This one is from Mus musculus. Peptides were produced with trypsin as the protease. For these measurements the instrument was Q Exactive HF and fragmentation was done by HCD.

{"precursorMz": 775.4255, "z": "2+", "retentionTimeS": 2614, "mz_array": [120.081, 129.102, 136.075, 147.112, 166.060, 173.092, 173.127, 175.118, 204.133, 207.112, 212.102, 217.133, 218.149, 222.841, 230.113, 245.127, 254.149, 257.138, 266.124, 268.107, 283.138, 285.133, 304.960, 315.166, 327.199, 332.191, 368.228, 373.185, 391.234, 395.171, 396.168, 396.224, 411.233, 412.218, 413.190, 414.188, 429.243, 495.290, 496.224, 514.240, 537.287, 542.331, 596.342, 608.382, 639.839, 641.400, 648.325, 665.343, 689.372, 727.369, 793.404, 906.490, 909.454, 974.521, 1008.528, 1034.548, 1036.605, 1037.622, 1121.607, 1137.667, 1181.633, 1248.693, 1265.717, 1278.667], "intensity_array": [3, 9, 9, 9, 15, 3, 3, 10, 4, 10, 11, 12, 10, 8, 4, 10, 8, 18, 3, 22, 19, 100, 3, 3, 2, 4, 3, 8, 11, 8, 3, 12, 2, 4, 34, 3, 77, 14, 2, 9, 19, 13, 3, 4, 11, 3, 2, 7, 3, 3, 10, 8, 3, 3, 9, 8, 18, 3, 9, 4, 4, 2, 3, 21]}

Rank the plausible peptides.
1. FHQTPANIVIPNAK [high, 99%]

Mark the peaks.
285.133 = b2+, 429.243 = y4+, 413.190 = b3+, 283.138 = int(PAN), 257.138 = a2+, 1036.605 = y10+, 495.290 = int(PANIV), 542.331 = y5+, 396.224 = int(PANI), 212.102 = int(PN), 218.149 = y2+, 514.240 = b4+, 147.112 = y1+, 129.102 = y1-H2O+, 1008.528 = b9+, 1121.607 = b10+, 332.191 = y3+, 1137.667 = y11+, 412.218 = y4-NH3+, 230.113 = int(QT), 120.081 = imm(F), 909.454 = b8+, 396.168 = b3-NH3+, 266.124 = int(HQ), 1265.717 = y12+, 315.166 = y3-NH3+, 641.400 = y6+, 327.199 = int(NIV), 496.224 = b4-H2O+, 1248.693 = y12-NH3+, 411.233 = y4-H2O+

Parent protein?
Origin recognition complex subunit 1 (Orc1, Q9Z1N2), residues 219 to 232.

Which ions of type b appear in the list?
b2, b3, b4, b8, b9 and b10.

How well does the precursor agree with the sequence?
Error in ppm: -3.1 (calculated m/z 775.4279).